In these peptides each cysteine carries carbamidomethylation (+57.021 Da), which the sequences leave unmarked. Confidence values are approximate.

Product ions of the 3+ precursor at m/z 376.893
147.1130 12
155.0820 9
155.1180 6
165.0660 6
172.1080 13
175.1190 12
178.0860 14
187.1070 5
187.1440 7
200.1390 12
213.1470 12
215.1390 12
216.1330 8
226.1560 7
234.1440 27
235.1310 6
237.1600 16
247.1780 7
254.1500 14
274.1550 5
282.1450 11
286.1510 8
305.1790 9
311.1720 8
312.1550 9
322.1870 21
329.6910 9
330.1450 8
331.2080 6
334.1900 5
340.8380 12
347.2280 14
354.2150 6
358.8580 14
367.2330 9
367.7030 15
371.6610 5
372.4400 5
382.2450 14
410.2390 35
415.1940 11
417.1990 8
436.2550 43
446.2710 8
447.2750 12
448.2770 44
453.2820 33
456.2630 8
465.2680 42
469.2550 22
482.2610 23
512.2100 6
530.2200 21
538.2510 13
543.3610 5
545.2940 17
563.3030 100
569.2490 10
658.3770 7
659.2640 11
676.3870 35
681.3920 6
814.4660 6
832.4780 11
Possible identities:
1. AKPGVIDTLSK (prob. 99%)
Share of listed intensity explained: 58%
Backbone bonds with an ion: 9 of 10
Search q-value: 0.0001
Order not shown by the fragments: A1-K2
Interpreted peaks:
m/z 147.1130: y1
m/z 155.0820: int. PG
m/z 187.1440: int. TL-CO
m/z 200.1390: b2
m/z 215.1390: int. TL
m/z 216.1330: y2-H2O
m/z 226.1560: int. KP
m/z 234.1440: y2
m/z 254.1500: int. PGV
m/z 329.6910: y6-H2O++
m/z 347.2280: y3
m/z 354.2150: b4
m/z 367.2330: int. PGVI
m/z 382.2450: int. KPGV
m/z 417.1990: int. DTLS
m/z 436.2550: b5-NH3
m/z 448.2770: y4
m/z 453.2820: b5
m/z 456.2630: y9-H2O++
m/z 465.2680: y9++
m/z 482.2610: int. PGVID
m/z 545.2940: y5-H2O
m/z 563.3030: y5
m/z 658.3770: y6-H2O
m/z 676.3870: y6
m/z 681.3920: b7
m/z 814.4660: y8-H2O
m/z 832.4780: y8

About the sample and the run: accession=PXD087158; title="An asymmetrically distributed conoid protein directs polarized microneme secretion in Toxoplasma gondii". The analysed material came from Toxoplasma gondii ME49. Proximity-labelling proteomics in Toxoplasma gondii to map protein neighbourhoods of the inner conoid. CF5-TurboID samples were compared with cytosolic TurboID controls, and N- and C-terminal ICAT TurboID fusions were compared with matching controls, with two to three biological replicates each. Recorded for this sample: extract: streptavidin enrichment of biotinylated proteins, in-gel tryptic digest. Enzyme: trypsin.